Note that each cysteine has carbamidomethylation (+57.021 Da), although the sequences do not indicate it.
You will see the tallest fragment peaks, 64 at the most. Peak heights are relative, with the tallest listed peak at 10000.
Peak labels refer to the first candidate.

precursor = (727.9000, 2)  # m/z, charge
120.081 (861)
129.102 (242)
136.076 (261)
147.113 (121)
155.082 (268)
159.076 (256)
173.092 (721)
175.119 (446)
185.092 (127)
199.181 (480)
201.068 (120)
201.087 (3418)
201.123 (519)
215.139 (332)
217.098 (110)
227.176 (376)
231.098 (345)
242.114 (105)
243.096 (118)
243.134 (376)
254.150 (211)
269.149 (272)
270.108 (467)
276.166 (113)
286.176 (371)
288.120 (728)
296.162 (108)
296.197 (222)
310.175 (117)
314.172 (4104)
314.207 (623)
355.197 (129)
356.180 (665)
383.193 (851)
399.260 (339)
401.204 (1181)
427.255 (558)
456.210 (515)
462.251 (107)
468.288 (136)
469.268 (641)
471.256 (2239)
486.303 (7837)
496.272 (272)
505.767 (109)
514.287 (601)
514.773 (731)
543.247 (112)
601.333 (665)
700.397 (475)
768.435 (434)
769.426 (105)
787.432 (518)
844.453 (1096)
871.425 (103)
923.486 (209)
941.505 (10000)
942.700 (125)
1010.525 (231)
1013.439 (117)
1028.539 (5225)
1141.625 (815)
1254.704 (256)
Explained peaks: y1 +R 175.119, y2 +T 276.166, y4 +PL 486.303, y5 +D 601.333, y6 +V 700.397, y7 +S 787.432, y8 +G 844.453, y9 +P 941.505, y9++ 471.256, y10 +S 1028.539, y10++ 514.773, y11 +L 1141.625, y12 +L 1254.704, b2 +AE 201.087, b3 +L 314.172, b4 +L 427.255, b5 +S 514.287, y4-H2O 468.288, y7-H2O 769.426, y9-H2O++ 462.251, y10-H2O 1010.525, y10-H2O++ 505.767, b3-H2O 296.162, b5-H2O 496.272, a2 173.092, a3 286.176, a4 399.260, internal PG 155.082, internal SP 185.092, internal LL-CO 199.181, internal LS 201.123, internal LT 215.139, internal LL 227.176, internal SPG 242.114, internal EL 243.134, internal LLS-H2O 296.197, internal LLS 314.207, internal LSPG 355.197, internal PGSVD 456.210
Peptide matches:
* AELLSPGSVDPLTR [0.99]
Modified residues: none
Theoretical neutral mass: 1453.7777 Da
Explained intensity: 84%
Source protein: Serpin B6 (SERPINB6, P35237)
Location: 147-160
Species: Homo sapiens
Observed mass: 1453.785 Da
Order not fixed by the main ion series: A1-E2, P11-L12

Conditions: Derived from Homo sapiens. The spectra were recorded with HCD fragmentation.